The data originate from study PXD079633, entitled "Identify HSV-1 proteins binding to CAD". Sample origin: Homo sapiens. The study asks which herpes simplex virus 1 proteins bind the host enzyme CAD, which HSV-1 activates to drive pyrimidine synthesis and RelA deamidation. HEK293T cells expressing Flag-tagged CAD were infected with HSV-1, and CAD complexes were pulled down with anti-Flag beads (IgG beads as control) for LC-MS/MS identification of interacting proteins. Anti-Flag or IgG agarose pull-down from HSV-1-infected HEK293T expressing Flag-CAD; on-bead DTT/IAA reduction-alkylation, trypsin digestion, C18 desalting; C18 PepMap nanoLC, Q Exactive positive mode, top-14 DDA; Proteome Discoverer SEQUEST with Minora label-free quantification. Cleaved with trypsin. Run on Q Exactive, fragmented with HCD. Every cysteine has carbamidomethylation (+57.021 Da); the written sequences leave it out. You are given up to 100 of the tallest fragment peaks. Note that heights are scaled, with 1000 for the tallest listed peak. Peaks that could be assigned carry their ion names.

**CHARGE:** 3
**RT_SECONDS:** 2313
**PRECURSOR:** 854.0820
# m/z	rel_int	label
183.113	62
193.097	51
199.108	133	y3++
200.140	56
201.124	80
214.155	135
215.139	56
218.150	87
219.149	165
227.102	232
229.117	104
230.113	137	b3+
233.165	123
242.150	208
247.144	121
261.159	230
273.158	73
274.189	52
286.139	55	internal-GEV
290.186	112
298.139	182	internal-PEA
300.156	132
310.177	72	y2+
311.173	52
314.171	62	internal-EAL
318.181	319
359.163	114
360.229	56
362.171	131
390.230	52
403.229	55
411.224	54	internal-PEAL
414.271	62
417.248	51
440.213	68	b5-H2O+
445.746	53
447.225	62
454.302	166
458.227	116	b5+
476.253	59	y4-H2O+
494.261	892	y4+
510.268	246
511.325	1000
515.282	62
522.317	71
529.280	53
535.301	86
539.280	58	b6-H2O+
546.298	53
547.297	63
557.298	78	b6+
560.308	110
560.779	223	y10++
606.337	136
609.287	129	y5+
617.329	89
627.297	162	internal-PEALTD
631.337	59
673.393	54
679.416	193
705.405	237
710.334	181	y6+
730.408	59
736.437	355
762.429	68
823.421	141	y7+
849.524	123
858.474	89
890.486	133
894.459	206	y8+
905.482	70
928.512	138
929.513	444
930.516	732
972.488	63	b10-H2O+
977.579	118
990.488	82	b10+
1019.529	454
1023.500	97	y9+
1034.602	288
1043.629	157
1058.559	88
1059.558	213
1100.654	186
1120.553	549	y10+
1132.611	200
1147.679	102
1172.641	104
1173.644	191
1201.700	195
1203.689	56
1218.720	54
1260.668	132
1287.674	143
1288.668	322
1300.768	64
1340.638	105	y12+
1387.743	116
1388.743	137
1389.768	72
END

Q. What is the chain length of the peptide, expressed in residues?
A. The peptide has 24 residues.

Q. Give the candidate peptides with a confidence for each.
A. TAGEVVFQTGMVGYPEALTDPSYK (near certain)

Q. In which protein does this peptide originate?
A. Multifunctional protein CAD (CAD, P27708), residues 23 to 46.

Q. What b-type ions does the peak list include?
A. b3, b5, b6 and b10.

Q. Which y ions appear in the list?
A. y2, y3, y4, y5, y6, y7, y8, y9, y10 and y12.